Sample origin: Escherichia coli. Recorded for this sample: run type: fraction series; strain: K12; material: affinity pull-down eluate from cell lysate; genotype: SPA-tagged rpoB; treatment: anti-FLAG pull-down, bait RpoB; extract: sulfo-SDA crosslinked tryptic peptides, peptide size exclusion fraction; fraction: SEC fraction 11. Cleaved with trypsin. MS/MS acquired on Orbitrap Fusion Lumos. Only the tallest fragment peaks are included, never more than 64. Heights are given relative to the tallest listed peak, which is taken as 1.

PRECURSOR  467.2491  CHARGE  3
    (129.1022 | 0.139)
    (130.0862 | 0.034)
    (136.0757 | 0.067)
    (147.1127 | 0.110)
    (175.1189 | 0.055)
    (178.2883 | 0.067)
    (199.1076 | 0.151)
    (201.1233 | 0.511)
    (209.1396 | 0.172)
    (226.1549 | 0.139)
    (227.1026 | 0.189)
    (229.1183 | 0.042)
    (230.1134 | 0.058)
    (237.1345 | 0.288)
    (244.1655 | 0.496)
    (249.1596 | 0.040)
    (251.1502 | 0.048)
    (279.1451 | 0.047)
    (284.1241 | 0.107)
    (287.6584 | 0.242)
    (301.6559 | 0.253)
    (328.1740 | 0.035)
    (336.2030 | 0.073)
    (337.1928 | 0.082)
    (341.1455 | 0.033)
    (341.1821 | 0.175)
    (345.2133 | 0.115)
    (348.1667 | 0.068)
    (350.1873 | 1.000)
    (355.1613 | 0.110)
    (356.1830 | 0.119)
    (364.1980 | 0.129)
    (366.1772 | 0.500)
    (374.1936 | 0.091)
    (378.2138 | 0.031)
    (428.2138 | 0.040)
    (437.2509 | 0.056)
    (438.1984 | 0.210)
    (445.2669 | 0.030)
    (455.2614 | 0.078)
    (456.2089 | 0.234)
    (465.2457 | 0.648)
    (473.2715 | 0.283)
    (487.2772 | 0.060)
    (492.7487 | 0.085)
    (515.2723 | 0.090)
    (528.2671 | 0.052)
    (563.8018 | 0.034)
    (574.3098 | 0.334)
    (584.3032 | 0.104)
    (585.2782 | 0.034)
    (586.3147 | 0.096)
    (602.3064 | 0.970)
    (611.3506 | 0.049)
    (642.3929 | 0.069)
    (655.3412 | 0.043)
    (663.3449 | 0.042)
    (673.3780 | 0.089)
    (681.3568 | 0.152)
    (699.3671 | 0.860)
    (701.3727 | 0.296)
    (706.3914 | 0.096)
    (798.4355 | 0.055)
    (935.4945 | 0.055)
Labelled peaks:
350.1873	y7(2+)
602.3064	b5
699.3671	y7
465.2457	b4
201.1233	a2
366.1772	b3
244.1655	y2
574.3098	a5
701.3727	b6
237.1345	int HV
473.2715	y5
301.6559	b5(2+)
456.2089	int PEGAT
227.1026	int PE
341.1821	y7-H2O(2+)
209.1396	int HV-CO
681.3568	y7-H2O
199.1076	int TP
129.1022	y1-H2O
226.1549	y2-H2O
345.2133	y3
355.1613	int PEGA
147.1127	y1
284.1241	int PEG
586.3147	y11(2+)
374.1936	int HVH
673.3780	a6
492.7487	b9(2+)
455.2614	y5-H2O
336.2030	int VHV
348.1667	b3-H2O
487.2772	int IHVH
230.1134	int GAT
437.2509	a4
935.4945	y9
528.2671	b10(2+)
251.1502	int IH
229.1183	b2
130.0862	y1-NH3
Likeliest peptide: DIHVHVPEGATPK 99%
Modifications: none | Elemental formula: C62H98N18O19 | Calculated monoisotopic mass: 1398.7256 Da | Intensity explained: 83% | Bond coverage: 10 of 12 | Order taken from the database: D1-I2, P7-E8